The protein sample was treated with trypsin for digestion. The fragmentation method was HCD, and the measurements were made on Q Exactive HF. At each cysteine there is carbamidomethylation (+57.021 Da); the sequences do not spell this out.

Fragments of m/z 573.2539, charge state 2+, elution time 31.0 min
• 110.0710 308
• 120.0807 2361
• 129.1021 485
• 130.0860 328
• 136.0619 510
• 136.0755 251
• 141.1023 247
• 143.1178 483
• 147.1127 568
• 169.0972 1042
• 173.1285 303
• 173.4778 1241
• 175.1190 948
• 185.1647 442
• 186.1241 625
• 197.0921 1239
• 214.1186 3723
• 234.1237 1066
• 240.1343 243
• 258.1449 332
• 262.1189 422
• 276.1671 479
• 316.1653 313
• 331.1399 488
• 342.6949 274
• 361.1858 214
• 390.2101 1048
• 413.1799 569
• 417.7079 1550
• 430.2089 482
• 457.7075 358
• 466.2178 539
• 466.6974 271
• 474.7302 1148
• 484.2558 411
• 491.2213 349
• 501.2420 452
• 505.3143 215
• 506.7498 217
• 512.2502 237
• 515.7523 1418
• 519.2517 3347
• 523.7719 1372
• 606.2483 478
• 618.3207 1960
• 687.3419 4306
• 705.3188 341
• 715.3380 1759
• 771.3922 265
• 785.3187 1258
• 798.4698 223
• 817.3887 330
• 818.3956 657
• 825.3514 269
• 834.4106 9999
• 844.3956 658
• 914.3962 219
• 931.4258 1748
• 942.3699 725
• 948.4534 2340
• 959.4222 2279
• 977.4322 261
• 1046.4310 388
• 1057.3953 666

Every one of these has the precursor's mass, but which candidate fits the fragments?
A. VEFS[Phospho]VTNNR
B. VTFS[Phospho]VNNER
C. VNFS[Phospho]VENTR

C, sequence VNFS[Phospho]VENTR.

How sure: 99%
Marked peaks:
- y7-H3PO4, 834.4106
- y6-H3PO4, 687.3419
- b2, 214.1186
- y4, 519.2517
- imm(F), 120.0807
- y8-H3PO4, 948.4534
- y5, 618.3207
- y7-H3PO4++, 417.7079
- y6, 785.3187
- b2-NH3, 197.0921
- y8-H3PO4++, 474.7302
- internal NF-CO, 234.1237
- y3, 390.2101
- y1, 175.1190
- a2, 186.1241
- b4-H3PO4, 430.2089
- y2, 276.1671
- y4-H2O, 501.2420
- internal NF, 262.1189
- y8, 1046.4310
- y7++, 466.6974
- b3, 361.1858